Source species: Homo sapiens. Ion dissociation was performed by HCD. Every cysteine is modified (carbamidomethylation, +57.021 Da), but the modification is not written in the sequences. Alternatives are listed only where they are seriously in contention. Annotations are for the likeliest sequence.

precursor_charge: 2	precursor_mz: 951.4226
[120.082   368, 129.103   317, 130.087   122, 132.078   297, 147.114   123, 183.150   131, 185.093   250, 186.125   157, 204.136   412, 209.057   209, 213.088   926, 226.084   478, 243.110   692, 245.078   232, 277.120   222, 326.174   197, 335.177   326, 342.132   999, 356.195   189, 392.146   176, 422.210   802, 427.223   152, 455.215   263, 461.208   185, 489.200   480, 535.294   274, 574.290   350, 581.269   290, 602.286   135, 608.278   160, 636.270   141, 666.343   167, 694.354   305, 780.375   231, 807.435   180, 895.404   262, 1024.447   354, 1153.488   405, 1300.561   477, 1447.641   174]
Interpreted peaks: {"internal PDE": 342.132, "internal PD": 213.088, "y4": 422.210, "internal PDEF": 489.200, "y11": 1300.561, "y2": 204.136, "y10": 1153.488, "immonium F": 120.082, "y9": 1024.447, "a5": 574.290, "y3": 335.177, "y1-H2O": 129.103, "y5": 535.294, "b4": 455.215, "y8": 895.404, "internal PD-CO": 185.093, "internal DE": 245.078, "y7": 780.375, "internal EF": 277.120, "b3": 326.174, "internal DEF": 392.146, "y12": 1447.641, "y6": 666.343, "y2-H2O": 186.125, "a4": 427.223, "internal PDEFF": 636.270, "b5": 602.286, "a2": 183.150, "y1": 147.114, "y1-NH3": 130.087}
Peptide call: LPDEFFEEDNMLSMGK
Estimated confidence: confident, 99%
Monoisotopic mass: 1900.8223 Da
Precursor error: +4.4 ppm
Species: Homo sapiens
Observed mass: 1900.831 Da
Order not fixed by the main ion series: L1-D3